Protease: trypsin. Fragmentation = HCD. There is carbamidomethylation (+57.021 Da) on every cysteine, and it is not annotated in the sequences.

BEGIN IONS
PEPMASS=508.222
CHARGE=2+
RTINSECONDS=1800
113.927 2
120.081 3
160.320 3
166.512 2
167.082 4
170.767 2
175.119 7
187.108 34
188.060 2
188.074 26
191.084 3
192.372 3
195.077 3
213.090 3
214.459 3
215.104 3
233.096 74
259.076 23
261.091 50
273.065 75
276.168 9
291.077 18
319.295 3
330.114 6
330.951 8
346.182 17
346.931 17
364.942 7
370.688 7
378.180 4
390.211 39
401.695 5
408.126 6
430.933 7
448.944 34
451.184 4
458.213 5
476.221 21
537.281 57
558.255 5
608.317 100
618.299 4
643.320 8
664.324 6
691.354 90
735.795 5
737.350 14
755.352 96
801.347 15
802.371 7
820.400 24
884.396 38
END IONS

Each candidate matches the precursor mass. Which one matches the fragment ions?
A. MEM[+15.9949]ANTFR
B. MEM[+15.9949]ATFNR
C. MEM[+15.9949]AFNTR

Answer: C
b and y ion matches: 8 for A, 8 for B and 10 for C.

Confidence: 99%
Marked peaks: 120.081 -> imm F | 175.119 -> y1 | 233.096 -> a2 | 261.091 -> b2 | 276.168 -> y2 | 346.182 -> y6-CH4SO++ | 378.180 -> y6++ | 390.211 -> y3 | 408.126 -> b3 | 476.221 -> p-CH4SO++ | 537.281 -> y4 | 608.317 -> y5 | 691.354 -> y6-CH4SO | 755.352 -> y6 | 820.400 -> y7-CH4SO | 884.396 -> y7